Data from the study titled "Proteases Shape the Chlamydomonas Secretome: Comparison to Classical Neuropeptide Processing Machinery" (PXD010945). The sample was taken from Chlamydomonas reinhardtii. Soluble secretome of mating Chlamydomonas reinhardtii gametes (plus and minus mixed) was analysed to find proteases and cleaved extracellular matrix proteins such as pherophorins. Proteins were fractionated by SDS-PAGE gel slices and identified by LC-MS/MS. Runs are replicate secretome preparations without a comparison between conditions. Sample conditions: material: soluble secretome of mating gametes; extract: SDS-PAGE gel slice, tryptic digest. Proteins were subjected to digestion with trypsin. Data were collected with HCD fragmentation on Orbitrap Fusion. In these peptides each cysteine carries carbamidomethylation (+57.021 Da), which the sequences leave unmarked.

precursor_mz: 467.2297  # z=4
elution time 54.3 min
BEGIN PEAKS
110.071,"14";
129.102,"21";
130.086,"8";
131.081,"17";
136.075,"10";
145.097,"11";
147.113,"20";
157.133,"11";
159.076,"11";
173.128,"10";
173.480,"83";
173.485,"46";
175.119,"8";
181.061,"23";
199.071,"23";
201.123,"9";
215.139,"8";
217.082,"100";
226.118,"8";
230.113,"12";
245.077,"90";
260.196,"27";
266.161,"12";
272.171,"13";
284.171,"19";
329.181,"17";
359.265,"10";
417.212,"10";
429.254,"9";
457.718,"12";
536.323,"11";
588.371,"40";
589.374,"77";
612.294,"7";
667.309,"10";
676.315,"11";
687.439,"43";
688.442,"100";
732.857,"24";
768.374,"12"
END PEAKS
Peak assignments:
  110.071 imm(H)
  129.102 y1-H2O
  130.086 y1-NH3
  131.081 a2
  147.113 y1
  159.076 b2
  230.113 b3
  266.161 y2-H2O
  284.171 y2
  667.309 y11-H2O++
  676.315 y11++
  732.857 y12++
  768.374 y13++
Putative peptide: ASATALEAFHHM[Oxidation]ALDHK
Confidence in the match: probable
Molecular formula: C81H124N24O25S
Share of listed intensity explained: 19%
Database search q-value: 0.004
Measured neutral mass: 1864.890 Da
Residues whose order the peaks leave open: A1-S2, E7-D15